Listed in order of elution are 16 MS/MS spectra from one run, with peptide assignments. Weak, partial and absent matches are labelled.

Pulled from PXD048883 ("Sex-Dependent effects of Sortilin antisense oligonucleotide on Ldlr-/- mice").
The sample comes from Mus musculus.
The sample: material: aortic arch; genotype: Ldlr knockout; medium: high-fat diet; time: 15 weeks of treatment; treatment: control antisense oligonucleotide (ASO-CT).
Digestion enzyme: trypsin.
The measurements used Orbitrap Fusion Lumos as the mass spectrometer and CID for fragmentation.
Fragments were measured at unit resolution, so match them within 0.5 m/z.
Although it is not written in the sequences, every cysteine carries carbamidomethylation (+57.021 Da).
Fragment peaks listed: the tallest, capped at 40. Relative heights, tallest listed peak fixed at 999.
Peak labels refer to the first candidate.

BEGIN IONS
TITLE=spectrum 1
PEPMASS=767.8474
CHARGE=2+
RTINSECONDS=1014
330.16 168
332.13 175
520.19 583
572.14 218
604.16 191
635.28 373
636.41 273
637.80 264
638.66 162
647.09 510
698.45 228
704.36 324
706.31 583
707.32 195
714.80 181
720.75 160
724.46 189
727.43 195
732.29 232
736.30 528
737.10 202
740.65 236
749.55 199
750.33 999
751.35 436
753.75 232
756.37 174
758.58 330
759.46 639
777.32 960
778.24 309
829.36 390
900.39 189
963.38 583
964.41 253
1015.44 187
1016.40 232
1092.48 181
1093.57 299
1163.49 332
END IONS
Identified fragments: y4 = 520.19, y5 = 635.28, y10^2+ = 647.09, b6 = 740.65, b7 = 900.39, b8 = 1015.44, prec-18^2+ = 758.58
Putative peptide: QNLERVCDQCGR (90%)
Monoisotopic mass: 1533.6776 Da
Precursor mass error: +1.7 ppm
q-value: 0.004
Species: Mus musculus
Order not shown by the fragments: Q1-N2, L3-V6, Q9-R12

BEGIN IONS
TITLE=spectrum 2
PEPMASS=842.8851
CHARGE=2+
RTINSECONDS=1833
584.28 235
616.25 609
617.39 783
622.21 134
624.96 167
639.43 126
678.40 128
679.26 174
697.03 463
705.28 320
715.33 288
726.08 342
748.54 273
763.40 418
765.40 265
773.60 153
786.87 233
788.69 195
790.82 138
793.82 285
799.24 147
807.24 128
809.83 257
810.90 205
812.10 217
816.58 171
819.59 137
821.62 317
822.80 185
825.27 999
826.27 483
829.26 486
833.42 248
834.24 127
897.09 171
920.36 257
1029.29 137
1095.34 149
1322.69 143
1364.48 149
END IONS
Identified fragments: y6 = 705.28, y7 = 833.42, y8 = 920.36, y11 = 1322.69, y12^2+ = 726.08, b6 = 765.40, b12-18 = 1364.48, y7 13C = 834.24
Putative peptide: YAQECLSQSDSLQR (90%)
Monoisotopic mass: 1683.7522 Da
Precursor mass error: +2.0 ppm
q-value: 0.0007
Species: Mus musculus
Order not shown by the fragments: Y1-A2, E4-L6, S9-R14

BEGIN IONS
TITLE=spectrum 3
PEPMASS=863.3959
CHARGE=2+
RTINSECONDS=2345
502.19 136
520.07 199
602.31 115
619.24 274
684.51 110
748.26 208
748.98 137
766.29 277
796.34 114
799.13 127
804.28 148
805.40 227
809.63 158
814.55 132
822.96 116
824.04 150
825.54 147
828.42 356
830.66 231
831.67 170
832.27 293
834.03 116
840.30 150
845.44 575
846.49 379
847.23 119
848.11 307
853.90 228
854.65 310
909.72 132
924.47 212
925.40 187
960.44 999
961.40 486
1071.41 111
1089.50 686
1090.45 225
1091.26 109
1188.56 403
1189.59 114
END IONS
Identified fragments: y10 = 960.44, y11 = 1089.50, y12 = 1188.56, b7 = 766.29, y11-18 = 1071.41, b5-18 = 520.07, b6-18 = 619.24, b7-18 = 748.26, prec-18^2+ = 854.65, y10 13C = 961.40, y11 13C = 1090.45, y12 13C = 1189.59
Putative peptide: SESSFVEPSDASDAVAK (60%) or something else (40%)

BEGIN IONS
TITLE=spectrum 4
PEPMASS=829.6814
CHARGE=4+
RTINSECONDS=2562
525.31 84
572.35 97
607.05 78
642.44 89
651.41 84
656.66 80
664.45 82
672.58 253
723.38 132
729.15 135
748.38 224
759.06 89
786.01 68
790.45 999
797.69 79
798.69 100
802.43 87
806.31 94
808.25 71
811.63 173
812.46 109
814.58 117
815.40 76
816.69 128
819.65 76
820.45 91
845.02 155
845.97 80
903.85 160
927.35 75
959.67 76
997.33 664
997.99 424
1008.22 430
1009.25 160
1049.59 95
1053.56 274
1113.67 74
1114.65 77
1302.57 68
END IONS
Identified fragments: y10 = 1049.59, y10^2+ = 525.31, y16^2+ = 816.69, y17^2+ = 845.02, y20^2+ = 959.67, y21^2+ = 1008.22, y21^3+ = 672.58, y28^3+ = 903.85, y29^3+ = 927.35, y31^3+ = 997.33, y33^3+ = 1053.56, b12^2+ = 572.35, b14^2+ = 651.41, b18^2+ = 814.58, y24-18^2+ = 1113.67
Putative peptide: ASPAPLAPEHTASAPSAAGPGVEVTPTASPQHLAK (90%)
Monoisotopic mass: 3314.6895 Da
Precursor mass error: +2.1 ppm
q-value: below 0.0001
Species: Mus musculus
Order not shown by the fragments: A1-S2, P3-A4, P5-L6, P8-A12, S13-A14, S16-A18, P20-T25, P26-K35

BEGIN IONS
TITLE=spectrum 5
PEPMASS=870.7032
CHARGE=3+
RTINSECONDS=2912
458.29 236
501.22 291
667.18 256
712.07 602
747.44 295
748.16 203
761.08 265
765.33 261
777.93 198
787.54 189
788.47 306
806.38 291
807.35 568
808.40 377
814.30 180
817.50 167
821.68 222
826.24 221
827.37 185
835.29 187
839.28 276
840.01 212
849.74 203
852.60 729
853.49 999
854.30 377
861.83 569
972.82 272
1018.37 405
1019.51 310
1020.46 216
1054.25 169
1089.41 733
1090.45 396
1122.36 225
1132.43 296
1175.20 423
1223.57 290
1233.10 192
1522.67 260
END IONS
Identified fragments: y5 = 667.18, y6 = 814.30, y8 = 1018.37, y9 = 1089.41, b9 = 1122.36, b13^2+ = 712.07, b18^2+ = 972.82, b19^2+ = 1054.25, b21^2+ = 1175.20, b22-18^2+ or a10 = 1223.57, y8 13C = 1019.51, y9 13C = 1090.45
Putative peptide: VTYMVHDFEEGGGVAM(ox)GM(ox)YNQDK (90%)
Monoisotopic mass: 2609.0873 Da
Precursor mass error: +0.2 ppm
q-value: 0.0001
Species: Mus musculus
Order not shown by the fragments: V1-E9, E10-G13, M16-G17, N20-Q21, D22-K23

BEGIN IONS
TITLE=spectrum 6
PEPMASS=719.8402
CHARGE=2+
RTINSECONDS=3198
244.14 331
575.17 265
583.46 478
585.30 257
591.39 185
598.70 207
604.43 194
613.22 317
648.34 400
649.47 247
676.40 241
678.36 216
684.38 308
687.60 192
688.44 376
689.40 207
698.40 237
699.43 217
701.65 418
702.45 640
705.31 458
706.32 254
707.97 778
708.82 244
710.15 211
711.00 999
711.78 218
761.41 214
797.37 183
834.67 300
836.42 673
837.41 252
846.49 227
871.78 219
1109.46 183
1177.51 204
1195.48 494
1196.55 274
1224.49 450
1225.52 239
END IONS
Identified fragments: y2 = 244.14, y5 = 591.39, y6 = 705.31, y7 = 836.42, y9 = 1109.46, y10 = 1224.49, y10^2+ = 613.22, b10 = 1195.48, b5-18 = 585.30, b10-18 = 1177.51, a5 = 575.17, prec-18^2+ = 711.00, y6 13C = 706.32, y7 13C = 837.41, b10 13C = 1196.55, y10 13C = 1225.52
Putative peptide: TIDSWMNTM(ox)VPK (85%) or TIDSWM(ox)NTMVPK (15%)
Same sequence; the site is what is uncertain.
Monoisotopic mass: 1437.6632 Da
Precursor mass error: +1.8 ppm
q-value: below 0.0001
Species: Mus musculus
Order not shown by the fragments: T1-I2, S4-W5, T8-V10, P11-K12

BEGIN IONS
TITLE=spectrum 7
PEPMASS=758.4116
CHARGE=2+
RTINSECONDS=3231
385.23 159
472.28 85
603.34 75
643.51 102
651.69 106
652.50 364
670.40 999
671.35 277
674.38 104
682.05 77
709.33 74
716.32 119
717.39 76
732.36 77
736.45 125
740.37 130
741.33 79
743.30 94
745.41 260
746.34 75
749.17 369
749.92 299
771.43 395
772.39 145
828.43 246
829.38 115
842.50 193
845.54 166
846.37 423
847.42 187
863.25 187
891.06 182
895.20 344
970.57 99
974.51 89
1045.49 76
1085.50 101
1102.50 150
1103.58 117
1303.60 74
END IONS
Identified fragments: y6 = 745.41, y7 = 846.37, y8 = 974.51, y9 = 1045.49, b7 = 670.40, b8 = 771.43, y7-18 = 828.43, prec-18^2+ = 749.17, b7 13C = 671.35, y6 13C = 746.34, b8 13C = 772.39, y7-18 13C = 829.38, y7 13C = 847.42
Putative peptide: NVAGEAKTQEVTLR (90%) or LVSIGAEEIVDGNAK at M+1 (5%)
More than one peptide fits the precursor and some of the fragments.
Monoisotopic mass: 1514.8053 Da
Precursor mass error: +2.2 ppm
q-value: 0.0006
Species: Mus musculus
Order not shown by the fragments: N1-E5, Q9-R14

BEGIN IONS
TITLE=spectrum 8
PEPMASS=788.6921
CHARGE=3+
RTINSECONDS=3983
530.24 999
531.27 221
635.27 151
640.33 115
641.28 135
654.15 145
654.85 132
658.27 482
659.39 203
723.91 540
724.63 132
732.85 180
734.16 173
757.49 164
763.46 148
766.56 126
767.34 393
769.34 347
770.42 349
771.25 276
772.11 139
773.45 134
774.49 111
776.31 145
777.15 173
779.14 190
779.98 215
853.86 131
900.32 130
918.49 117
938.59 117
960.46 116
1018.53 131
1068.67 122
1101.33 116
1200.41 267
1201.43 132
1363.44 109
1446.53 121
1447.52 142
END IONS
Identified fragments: y5 = 530.24, y6 = 658.27, y8 = 900.32, b11 = 1101.33, b12 = 1200.41, b13 = 1363.44, b14^2+ = 732.85, b16^2+ = 853.86, y6-18 = 640.33, y6-17 = 641.28, y7-18 = 769.34, b14-18 = 1446.53, b14-18^2+ = 723.91, y5 13C = 531.27, y6 13C = 659.39, b12 13C = 1201.43
Putative peptide: GTDNDSGPEDLVYTIEQPSNGR (90%)
Monoisotopic mass: 2363.0513 Da
Precursor mass error: +1.3 ppm
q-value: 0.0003
Species: Mus musculus
Order not shown by the fragments: G1-L11, I15-E16, P18-R22

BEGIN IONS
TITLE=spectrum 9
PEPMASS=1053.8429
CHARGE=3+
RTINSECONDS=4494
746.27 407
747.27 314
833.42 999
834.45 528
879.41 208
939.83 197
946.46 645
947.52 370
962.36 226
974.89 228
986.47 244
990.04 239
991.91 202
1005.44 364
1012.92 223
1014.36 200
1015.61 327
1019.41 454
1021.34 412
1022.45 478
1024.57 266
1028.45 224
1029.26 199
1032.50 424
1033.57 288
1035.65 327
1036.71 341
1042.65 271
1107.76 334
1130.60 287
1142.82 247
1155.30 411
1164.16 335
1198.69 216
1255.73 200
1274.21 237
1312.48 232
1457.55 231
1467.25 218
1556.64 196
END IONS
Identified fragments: y6 = 746.27, y7 = 833.42, y8 = 946.46, y10 = 1130.60, y18^2+ = 991.91, y19^2+ = 1035.65, y28^2+ = 1467.25, b20^2+ = 1015.61, b22^2+ = 1107.76, b23^2+ = 1164.16, b24-18^2+ = 1198.69, y7 13C = 834.45, y8 13C = 947.52
Putative peptide: LLGSSDDLSSDSEGHIAEESALLSPQQAFR (90%)
Monoisotopic mass: 3158.5004 Da
Precursor mass error: +2.1 ppm
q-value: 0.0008
Species: Mus musculus
Order not shown by the fragments: G3-D11, E13-S20, A21-L22, P25-R30

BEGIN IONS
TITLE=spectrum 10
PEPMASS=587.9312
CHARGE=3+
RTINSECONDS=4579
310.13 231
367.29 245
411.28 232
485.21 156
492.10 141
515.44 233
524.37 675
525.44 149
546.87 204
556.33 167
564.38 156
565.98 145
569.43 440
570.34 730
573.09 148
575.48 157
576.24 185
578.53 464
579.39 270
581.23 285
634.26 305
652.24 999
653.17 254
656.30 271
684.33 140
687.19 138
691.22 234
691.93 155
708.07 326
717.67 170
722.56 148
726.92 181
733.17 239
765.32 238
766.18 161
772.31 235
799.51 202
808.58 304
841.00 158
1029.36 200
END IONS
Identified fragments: y2 = 310.13, y5 = 652.24, y8 = 1029.36, y8^2+ = 515.44, b5 = 634.26, b6 = 733.17, b6^2+ = 367.29, b12^2+ = 726.92, b13^2+ = 808.58, b9-18^2+ = 546.87, b13-18^2+ or y6 = 799.51, y5 13C = 653.17
Putative peptide: DHSFFVDDFDNLYK (90%)
Monoisotopic mass: 1760.7682 Da
Precursor mass error: +2.0 ppm
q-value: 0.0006
Species: Mus musculus
Order not shown by the fragments: D1-F5, D7-F9, D10-L12

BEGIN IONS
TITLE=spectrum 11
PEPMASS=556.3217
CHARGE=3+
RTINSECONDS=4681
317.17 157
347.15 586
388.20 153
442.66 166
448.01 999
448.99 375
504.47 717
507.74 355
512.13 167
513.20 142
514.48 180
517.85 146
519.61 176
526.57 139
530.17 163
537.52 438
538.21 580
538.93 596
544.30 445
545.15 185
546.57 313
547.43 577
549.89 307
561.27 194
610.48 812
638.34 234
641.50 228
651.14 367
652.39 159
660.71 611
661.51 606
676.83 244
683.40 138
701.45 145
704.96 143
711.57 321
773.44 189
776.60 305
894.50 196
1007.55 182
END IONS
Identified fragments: y3 = 347.15, y5 = 561.27, y7 = 773.44, b9 = 894.50, b10 = 1007.55, b10^2+ = 504.47, b12^2+ = 610.48, b13^2+ = 660.71, b9^2+ or y4 = 448.01
Putative peptide: INAGTPQVLLVLTDGR (90%)
Monoisotopic mass: 1665.9414 Da
Precursor mass error: +1.1 ppm
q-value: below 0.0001
Species: Mus musculus
Order not shown by the fragments: I1-L9, D14-R16

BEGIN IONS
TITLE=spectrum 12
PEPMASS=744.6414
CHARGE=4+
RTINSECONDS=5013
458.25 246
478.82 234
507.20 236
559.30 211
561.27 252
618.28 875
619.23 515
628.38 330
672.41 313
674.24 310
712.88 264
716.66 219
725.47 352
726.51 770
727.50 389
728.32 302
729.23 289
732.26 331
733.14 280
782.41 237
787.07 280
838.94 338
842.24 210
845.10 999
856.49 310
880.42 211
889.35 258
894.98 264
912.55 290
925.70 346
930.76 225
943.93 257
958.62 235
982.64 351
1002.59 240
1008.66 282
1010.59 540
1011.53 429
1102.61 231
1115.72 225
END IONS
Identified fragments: y5 = 561.27, y6 = 618.28, y9^2+ = 478.82, y10^2+ = 507.20, y17^2+ = 912.55, y21^3+ = 732.26, y25^3+ = 845.10, y27^3+ = 930.76, b7 = 725.47, b8 = 782.41, b18^2+ = 925.70, b20^2+ = 1010.59, b22^2+ = 1115.72
Putative peptide: VSWAPALGPDSALGYHVQLGPLQGGSLER (90%)
Monoisotopic mass: 2974.5301 Da
Precursor mass error: +2.1 ppm
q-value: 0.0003
Species: Mus musculus
Order not shown by the fragments: V1-S2, W3-A4, P5-L7, P9-A12, L13-Q18, P21-L22, G25-R29

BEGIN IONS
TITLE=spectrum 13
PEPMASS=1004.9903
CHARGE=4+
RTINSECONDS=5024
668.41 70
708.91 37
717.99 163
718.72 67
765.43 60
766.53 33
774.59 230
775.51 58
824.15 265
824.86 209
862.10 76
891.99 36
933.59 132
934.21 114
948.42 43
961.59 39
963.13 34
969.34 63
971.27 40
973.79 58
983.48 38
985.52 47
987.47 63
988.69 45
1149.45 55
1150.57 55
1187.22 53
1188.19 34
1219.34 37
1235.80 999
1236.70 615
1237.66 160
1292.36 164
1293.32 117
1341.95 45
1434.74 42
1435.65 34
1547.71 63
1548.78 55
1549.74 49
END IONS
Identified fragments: y21^2+ = 1187.22, y22^2+ = 1235.80, y22^3+ = 824.15, y23^2+ = 1292.36, y24^2+ = 1341.95, b11 = 1149.45, b12^2+ = 668.41, b13^2+ = 717.99, b14 = 1547.71, b14^2+ = 774.59, b10-17 = 969.34, b14 13C = 1548.78
Putative peptide: DGRLDGSEVGYWVLPPSQDQPLVEANHLLHESDTDK (60%) or something else (40%)

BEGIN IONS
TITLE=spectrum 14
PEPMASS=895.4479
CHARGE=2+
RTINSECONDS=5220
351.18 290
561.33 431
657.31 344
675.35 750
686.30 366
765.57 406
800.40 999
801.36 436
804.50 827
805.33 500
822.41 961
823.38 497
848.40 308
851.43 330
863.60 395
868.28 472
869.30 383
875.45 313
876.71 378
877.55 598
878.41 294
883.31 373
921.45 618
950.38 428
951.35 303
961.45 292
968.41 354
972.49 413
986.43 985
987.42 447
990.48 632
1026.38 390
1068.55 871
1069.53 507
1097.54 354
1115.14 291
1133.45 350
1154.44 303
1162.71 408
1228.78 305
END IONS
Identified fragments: y3 = 351.18, y5 = 561.33, y6 = 675.35, y7 = 822.41, y8 = 921.45, y9 = 1068.55, b9 = 968.41, y6-18 = 657.31, b9-18 = 950.38, y7 13C = 823.38, b9-18 13C = 951.35, y9 13C = 1069.53
Putative peptide: ETGM(ox)SSLFVFNPIFGK (90%)
Monoisotopic mass: 1788.8757 Da
Precursor mass error: +3.1 ppm
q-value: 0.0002
Species: Mus musculus
Order not shown by the fragments: E1-L7, P12-I13, F14-K16

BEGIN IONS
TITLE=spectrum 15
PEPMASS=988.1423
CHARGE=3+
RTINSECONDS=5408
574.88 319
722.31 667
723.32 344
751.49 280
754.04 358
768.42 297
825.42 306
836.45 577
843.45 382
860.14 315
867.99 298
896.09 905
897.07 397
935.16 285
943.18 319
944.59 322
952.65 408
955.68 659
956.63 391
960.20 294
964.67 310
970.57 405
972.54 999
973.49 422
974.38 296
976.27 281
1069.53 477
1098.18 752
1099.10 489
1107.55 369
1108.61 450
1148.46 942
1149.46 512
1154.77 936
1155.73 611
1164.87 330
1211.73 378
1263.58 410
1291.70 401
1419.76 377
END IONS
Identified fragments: y6 = 722.31, y7 = 836.45, y10 = 1148.46, y11 = 1263.58, y17^2+ = 896.09, y18^2+ = 952.65, y20^2+ = 1069.53, y21^2+ = 1098.18, y22^2+ = 1154.77, b7 = 768.42, b8 = 825.42, b9 = 972.54, b7-17 = 751.49, y6 13C = 723.32, b9 13C = 973.49, y10 13C = 1149.46
Putative peptide: QGENLILGFSIGGGIDQDPSQNPFSEDK (90%)
Monoisotopic mass: 2961.3992 Da
Precursor mass error: +2.0 ppm
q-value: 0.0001
Species: Mus musculus
Order not shown by the fragments: Q1-I6, G12-Q17, P19-Q21, P23-K28

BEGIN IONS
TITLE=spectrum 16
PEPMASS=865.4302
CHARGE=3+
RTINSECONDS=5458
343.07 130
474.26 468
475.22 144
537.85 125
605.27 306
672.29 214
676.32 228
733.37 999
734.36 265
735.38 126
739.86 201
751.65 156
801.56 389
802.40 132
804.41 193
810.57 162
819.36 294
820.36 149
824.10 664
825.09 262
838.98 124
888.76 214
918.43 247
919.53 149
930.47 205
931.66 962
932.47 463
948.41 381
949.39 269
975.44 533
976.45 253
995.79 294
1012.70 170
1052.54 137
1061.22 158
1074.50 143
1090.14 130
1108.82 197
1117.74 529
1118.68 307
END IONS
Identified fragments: y4 = 474.26, y5 = 605.27, y6 = 676.32, y7 = 733.37, y8 = 804.41, y9 = 918.43, y10 = 975.44, y11 = 1074.50, y11^2+ = 537.85, y17^2+ = 824.10, y18^2+ = 888.76, y20^2+ = 1012.70, y22^2+ = 1117.74, b6 = 672.29, b7 = 819.36, b8 = 948.41, b15^2+ = 810.57, b16^2+ = 838.98, b18^2+ = 931.66, b20^2+ = 995.79, b21^2+ = 1061.22, b3-18 = 343.07, b8-18 = 930.47, b15-18^2+ = 801.56, y4 13C = 475.22, y7 13C = 734.36, b7 13C = 820.36, y9 13C = 919.53, b8 13C = 949.39, y10 13C = 976.45
Putative peptide: SSWPLTFEPSAGIFVGNAGAMGLER (99%)
Monoisotopic mass: 2593.2635 Da
Precursor mass error: +2.0 ppm
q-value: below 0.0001
Species: Mus musculus
Order not shown by the fragments: S1-W3, P4-L5, P9-F14, G22-R25